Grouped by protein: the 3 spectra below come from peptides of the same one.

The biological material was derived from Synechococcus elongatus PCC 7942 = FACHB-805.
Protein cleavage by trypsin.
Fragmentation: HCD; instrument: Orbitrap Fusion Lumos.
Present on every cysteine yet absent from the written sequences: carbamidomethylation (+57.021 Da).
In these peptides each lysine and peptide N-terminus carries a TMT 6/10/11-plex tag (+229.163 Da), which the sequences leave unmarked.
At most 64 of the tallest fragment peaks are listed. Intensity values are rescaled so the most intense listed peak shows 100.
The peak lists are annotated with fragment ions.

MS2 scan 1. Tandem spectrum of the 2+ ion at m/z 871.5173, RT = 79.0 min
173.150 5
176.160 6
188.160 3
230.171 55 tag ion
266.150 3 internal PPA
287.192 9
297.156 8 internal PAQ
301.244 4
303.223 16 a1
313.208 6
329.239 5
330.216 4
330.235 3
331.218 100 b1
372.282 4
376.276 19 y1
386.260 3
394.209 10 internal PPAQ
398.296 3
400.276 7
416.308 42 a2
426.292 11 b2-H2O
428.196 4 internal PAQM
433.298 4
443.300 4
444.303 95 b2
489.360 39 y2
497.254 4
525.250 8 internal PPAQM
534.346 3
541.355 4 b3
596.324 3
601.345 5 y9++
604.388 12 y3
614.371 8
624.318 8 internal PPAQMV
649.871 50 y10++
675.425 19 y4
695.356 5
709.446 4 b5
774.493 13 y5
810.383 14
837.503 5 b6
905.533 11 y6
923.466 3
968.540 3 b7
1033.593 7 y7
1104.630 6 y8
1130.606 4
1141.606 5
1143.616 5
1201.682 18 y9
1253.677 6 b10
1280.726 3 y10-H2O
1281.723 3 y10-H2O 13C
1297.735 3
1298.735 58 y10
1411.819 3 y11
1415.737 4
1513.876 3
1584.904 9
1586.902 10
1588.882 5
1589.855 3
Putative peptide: TIPPAQMVADLK (99%)

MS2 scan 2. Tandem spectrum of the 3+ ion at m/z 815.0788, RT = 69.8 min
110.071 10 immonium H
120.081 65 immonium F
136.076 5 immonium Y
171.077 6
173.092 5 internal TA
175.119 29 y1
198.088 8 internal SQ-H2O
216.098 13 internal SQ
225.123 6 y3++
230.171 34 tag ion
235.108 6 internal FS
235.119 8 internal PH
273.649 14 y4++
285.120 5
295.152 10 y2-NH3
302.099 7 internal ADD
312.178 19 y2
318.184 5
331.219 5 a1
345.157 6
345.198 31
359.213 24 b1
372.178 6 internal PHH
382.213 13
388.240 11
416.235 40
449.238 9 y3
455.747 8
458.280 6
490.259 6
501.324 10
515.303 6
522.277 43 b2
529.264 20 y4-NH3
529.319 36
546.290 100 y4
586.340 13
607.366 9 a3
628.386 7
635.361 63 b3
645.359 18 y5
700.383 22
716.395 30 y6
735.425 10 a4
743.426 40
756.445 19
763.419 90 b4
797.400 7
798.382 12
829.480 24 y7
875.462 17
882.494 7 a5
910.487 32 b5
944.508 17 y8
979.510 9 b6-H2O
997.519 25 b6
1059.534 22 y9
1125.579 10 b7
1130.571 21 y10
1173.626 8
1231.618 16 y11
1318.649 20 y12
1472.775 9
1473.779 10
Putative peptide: EYIQFSQSTADDLAVPHHR (99%)

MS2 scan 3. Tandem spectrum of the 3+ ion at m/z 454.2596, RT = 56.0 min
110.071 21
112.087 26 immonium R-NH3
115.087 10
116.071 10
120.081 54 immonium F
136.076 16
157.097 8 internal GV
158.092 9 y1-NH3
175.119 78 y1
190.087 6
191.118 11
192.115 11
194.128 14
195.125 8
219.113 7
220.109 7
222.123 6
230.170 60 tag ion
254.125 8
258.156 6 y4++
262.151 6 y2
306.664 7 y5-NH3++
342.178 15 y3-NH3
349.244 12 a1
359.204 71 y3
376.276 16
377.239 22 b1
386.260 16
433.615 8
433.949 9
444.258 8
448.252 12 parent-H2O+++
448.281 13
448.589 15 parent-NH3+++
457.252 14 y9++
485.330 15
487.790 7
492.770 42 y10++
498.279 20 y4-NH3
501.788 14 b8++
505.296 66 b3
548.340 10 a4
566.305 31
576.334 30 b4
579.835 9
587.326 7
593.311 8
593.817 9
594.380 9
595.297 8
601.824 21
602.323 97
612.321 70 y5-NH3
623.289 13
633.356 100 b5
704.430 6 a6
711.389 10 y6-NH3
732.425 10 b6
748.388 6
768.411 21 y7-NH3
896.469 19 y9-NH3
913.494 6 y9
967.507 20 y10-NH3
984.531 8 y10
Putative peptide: FAGAGVNRPSR (99%)

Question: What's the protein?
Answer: Bicarbonate transport ATP-binding protein CmpC (cmpC, Q55107).

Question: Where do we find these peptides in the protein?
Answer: TIPPAQMVADLK (432-443), EYIQFSQSTADDLAVPHHR (536-554), FAGAGVNRPSR (555-565).

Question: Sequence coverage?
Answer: The coverage comes to 42 of 663 residues, or 6%.